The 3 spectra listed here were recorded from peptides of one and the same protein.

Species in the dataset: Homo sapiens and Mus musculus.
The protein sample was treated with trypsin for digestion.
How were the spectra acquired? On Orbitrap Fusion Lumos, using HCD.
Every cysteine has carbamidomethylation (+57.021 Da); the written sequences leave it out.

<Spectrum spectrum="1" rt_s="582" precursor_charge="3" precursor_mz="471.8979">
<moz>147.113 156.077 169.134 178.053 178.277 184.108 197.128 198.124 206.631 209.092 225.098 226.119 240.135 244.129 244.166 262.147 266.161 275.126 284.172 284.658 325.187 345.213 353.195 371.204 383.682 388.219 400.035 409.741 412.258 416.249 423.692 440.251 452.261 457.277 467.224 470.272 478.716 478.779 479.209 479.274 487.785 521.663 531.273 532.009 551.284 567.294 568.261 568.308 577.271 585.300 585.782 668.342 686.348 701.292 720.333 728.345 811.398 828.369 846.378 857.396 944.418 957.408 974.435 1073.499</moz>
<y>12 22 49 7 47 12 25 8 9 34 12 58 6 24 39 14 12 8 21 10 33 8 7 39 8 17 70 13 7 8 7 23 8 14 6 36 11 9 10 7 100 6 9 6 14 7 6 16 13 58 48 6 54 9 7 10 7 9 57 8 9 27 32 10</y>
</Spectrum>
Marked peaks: 147.113 [y1 +K], 284.172 [y2 +H], 371.204 [y3 +S], 470.272 [y4 +V], 585.300 [y5 +D], 686.348 [y6 +T], 846.378 [y7 +C], 423.692 [y7++], 974.435 [y8 +Q], 1073.499 [y9 +V], 585.782 [y10++ +P], 244.129 [b2 +DK], 440.251 [b4 +PV], 568.308 [b5 +Q], 284.658 [b5++], 728.345 [b6 +C], 944.418 [b8 +TD], 266.161 [y2-H2O], 353.195 [y3-H2O], 452.261 [y4-H2O], 567.294 [y5-H2O], 668.342 [y6-H2O], 828.369 [y7-H2O], 957.408 [y8-NH3], 478.716 [y8-H2O++], 479.209 [y8-NH3++], 577.271 [y10-NH3++], 226.119 [b2-H2O], 551.284 [b5-NH3], 412.258 [a4], 169.134 [PV-CO internal], 197.128 [PV internal], 225.098 [SH internal], 325.187 [PVQ internal], 701.292 [PVQCTD internal]
Hits:
1) DKPVQCTDVSHK: firm

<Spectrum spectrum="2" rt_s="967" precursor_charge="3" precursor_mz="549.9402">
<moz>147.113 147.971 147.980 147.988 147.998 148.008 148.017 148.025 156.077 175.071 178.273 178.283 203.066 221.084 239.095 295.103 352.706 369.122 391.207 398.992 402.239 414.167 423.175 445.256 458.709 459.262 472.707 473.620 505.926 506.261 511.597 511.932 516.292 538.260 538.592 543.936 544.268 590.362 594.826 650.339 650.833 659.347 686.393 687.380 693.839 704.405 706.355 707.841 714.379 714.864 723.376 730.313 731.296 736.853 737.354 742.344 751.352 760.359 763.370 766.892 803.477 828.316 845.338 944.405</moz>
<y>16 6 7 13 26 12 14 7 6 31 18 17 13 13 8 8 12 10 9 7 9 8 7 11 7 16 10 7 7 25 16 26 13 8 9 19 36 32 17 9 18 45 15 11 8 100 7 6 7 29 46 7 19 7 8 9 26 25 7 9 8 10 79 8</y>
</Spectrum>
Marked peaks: 147.113 [y1 +K], 590.362 [y5], 704.405 [y6 +N], 352.706 [y6++], 803.477 [y7 +V], 402.239 [y7++], 459.262 [y8++ +N], 594.826 [y10++ +RD], 659.347 [y11++ +E], 723.376 [y12++ +Q], 766.892 [y13++ +S], 511.597 [y13+++], 203.066 [b2 +DS], 731.296 [b6], 845.338 [b7 +N], 423.175 [b7++], 944.405 [b8 +V], 472.707 [b8++], 707.841 [b12++], 751.352 [b13++ +S], 686.393 [y6-H2O], 687.380 [y6-NH3], 650.339 [y11-H2O++], 650.833 [y11-NH3++], 714.864 [y12-NH3++], 828.316 [b7-NH3], 414.167 [b7-H2O++], 742.344 [b13-H2O++], 175.071 [a2], 543.936 [precursor-H2O+++], 544.268 [precursor-NH3+++], 511.932 [y13+++ 13C]
Hits:
1) DSQERDNVNSRLSK: firm

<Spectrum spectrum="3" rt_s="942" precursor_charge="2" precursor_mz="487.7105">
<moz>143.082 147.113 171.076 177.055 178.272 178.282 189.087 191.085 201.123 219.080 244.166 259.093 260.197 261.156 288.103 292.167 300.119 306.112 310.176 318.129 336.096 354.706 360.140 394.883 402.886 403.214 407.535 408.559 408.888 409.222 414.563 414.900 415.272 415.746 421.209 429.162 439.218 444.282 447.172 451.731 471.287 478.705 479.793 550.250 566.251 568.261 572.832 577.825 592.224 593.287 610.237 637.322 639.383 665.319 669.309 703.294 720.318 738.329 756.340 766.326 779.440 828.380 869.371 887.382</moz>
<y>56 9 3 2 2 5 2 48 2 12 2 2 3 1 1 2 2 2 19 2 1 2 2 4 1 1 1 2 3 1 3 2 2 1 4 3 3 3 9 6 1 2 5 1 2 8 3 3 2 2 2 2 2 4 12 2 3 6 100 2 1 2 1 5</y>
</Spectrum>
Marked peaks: 147.113 [y1 +K], 310.176 [y2 +Y], 439.218 [y3 +E], 568.261 [y4 +E], 669.309 [y5 +T], 756.340 [y6 +S], 887.382 [y7 +M], 219.080 [b2 +SM], 306.112 [b3 +S], 292.167 [y2-H2O], 421.209 [y3-H2O], 550.250 [y4-H2O], 738.329 [y6-H2O], 869.371 [y7-H2O], 288.103 [b3-H2O], 191.085 [a2], 478.705 [precursor-H2O++], 171.076 [ST-H2O internal], 189.087 [ST internal], 259.093 [EE internal], 300.119 [STE-H2O internal], 318.129 [STE internal], 360.140 [TEE internal], 447.172 [STEE internal]
Hits:
1) SMSTEEYK: firm

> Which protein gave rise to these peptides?
Retroelement silencing factor 1 (RESF1, Q9HCM1, Homo sapiens).